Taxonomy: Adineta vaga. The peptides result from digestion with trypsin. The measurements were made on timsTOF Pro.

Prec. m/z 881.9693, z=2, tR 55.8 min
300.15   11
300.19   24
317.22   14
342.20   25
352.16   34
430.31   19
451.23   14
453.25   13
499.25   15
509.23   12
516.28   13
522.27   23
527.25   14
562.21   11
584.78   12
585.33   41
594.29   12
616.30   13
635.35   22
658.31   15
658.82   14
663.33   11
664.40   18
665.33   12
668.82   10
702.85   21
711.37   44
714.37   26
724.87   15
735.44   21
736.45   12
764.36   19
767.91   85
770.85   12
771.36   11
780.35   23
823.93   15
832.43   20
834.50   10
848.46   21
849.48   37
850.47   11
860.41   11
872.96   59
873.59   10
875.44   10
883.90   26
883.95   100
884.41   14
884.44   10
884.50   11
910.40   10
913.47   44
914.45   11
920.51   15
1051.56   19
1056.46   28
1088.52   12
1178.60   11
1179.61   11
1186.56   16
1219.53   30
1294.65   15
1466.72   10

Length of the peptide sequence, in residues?
Residues: 16.

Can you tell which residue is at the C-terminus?
Lysine (K)

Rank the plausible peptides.
1) VEIKDEEANASFLLGK - 0.99

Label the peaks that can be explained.
317.22 y3, 430.31 y4, 664.40 y6, 735.44 y7, 849.48 y8, 920.51 y9, 1178.60 y11, 711.37 y13²⁺, 767.91 y14²⁺, 832.43 y15²⁺, 342.20 b3, 585.33 b5, 714.37 b6, 914.45 b8, 1186.56 b11, 300.19 y3-NH3, 516.28 y10-H2O²⁺, 702.85 y13-NH3²⁺, 584.78 b11-H2O²⁺, 658.31 b12-H2O²⁺, 872.96 prec-H2O²⁺, 1179.61 y11+i
Probably mixed in: SASANIYFEDQFQDK [z=2] - 665.33 y5, 780.35 y6, 1056.46 y8, 1219.53 y9